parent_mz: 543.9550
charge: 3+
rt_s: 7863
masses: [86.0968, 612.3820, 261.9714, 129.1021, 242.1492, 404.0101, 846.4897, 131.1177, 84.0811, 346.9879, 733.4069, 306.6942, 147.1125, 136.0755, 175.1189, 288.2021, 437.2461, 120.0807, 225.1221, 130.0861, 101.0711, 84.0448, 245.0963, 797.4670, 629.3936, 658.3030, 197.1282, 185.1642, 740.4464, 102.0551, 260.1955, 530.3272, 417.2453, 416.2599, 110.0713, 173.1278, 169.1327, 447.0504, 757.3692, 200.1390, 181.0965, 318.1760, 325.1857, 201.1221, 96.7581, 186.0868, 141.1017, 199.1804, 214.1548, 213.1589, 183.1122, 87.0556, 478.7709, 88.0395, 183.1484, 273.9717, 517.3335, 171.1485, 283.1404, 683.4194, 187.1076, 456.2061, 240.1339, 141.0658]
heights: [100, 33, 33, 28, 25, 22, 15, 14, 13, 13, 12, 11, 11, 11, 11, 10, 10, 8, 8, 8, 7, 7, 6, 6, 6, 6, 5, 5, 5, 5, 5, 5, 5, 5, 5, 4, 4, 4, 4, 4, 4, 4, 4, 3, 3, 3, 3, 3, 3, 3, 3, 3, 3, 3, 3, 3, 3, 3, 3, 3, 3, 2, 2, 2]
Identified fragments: y1 +K at 147.11, y3 +GN at 318.18, y4 +V at 417.25, y5 +L at 530.33, y6 +V at 629.39, y8(2+) +PM[Oxidation] at 437.25, b6 at 658.30, b7 +V at 757.37, y1-18 at 129.10, y1-17 at 130.09, b3-18 at 325.19, E-18 immonium at 84.04, K-17 immonium at 84.08, L/I immonium at 86.10, N immonium at 87.06, D immonium at 88.04, E immonium at 102.06
Assignment: VKDAEDVPM[Oxidation]VLVGNK
Conf.: high
Also possible: -
PTMs: oxidation on M9 | Error: -0.7 ppm | Intensity explained: 39% | Cleavages seen: 7 of 14 | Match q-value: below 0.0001 | Protein: small monomeric GTPase (TRIADDRAFT_29518, B3S5R4) | Residues: 103-117 | Neutral mass: 1628.843 Da

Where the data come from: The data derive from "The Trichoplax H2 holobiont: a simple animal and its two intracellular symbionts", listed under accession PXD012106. The biological material was derived from Trichoplax sp. H2. Conditions of this sample: material: whole animals. Digestion enzyme: trypsin. For these measurements the instrument was Q Exactive and fragmentation was done by HCD.